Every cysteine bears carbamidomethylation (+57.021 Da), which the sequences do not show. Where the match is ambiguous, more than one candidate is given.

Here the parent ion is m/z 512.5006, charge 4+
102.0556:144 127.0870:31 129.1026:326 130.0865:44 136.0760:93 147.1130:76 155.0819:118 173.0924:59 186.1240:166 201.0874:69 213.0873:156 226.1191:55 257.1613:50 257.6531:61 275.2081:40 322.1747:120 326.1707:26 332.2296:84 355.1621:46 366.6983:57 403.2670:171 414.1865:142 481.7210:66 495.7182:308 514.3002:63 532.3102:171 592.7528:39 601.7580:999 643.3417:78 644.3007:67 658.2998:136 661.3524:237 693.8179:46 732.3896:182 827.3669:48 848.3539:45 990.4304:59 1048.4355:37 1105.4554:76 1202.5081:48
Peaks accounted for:
ion	m/z
y1	147.11
y2	275.21
y3	332.23
y4	403.27
y5	532.31
y6	661.35
y7	732.39
y7^2+	366.70
b2	155.08
b3	226.12
b4	355.16
b8	827.37
b8^2+	414.19
b9	990.43
b9^2+	495.72
b11	1202.51
b11^2+	601.76
b12^2+	658.30
b13^2+	693.82
y1-18	129.10
y1-17	130.09
y5-18	514.30
y5-18^2+	257.65
y6-18	643.34
y6-18^2+	322.17
b11-18^2+	592.75
a2	127.09
internal AE-28	173.09
internal GK	186.12
internal AE	201.09
internal PD	213.09
internal AGK	257.16
internal PDL	326.17
immonium E	102.06
immonium Y	136.08
Candidates, best first: {"PGAENSRDYPDLAEEAGKK": 0.99}
Theoretical neutral mass: 2045.9654 Da
Mass error: +3.8 ppm
Share of listed intensity explained: 94%
Backbone bonds with an ion: 13 of 18
Precursor neutral mass: 2045.973 Da
Order not shown by the fragments: P1-G2, N5-D8, P10-D11

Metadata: Sample species: Homo sapiens. The sample: method: Q Exactive, LC-MS/MS. Protein digestion was performed with trypsin. Tandem mass spectra were obtained by HCD.